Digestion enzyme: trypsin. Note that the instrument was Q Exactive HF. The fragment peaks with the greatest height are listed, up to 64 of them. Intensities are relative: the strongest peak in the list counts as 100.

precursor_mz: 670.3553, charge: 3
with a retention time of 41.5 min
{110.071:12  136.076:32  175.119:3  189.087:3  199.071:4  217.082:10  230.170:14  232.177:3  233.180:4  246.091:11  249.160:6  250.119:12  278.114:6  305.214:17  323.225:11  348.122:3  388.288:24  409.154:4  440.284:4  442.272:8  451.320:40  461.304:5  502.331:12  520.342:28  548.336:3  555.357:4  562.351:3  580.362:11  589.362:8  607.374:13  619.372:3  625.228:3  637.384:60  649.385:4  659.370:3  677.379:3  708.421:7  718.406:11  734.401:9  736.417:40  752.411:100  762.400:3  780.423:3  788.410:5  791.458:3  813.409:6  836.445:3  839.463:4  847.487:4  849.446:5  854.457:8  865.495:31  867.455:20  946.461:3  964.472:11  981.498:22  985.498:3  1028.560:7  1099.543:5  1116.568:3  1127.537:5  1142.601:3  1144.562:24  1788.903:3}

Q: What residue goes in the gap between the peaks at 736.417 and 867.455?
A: The step is 131.038; methionine (M) has residue mass 131.040 and matches it.

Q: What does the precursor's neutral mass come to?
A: First m/z − 1.00728, then × 3: 2008.044 Da.

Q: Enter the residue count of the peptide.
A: Peptide length = 12 residues.

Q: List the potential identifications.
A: SK(+304.21)SEMNYIDGEK(+304.21)
How sure: 0.99

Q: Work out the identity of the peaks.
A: {"136.08": "immonium Y", "189.09": "SE-CO internal", "199.07": "SE-H2O internal", "217.08": "SE internal", "246.09": "MN internal", "250.12": "NY-CO internal", "278.11": "NY internal", "305.21": "intact tag", "348.12": "SEM internal", "409.15": "MNY internal", "451.32": "y1", "502.33": "b2-H2O", "520.34": "b2", "562.35": "y2-H2O", "580.36": "y2", "589.36": "b3-H2O", "607.37": "b3", "619.37": "y3-H2O", "637.38": "y3", "649.39": "K(+304.21)SE internal", "708.42": "a4", "718.41": "b4-H2O", "734.40": "y4-H2O", "736.42": "b4", "752.41": "y4", "780.42": "K(+304.21)SEM internal", "839.46": "a5", "847.49": "y5-H2O", "849.45": "b5-H2O", "865.50": "y5", "867.46": "b5", "964.47": "b6-NH3", "981.50": "b6", "1028.56": "y6", "1116.57": "a7", "1127.54": "b7-NH3", "1142.60": "y7", "1144.56": "b7"}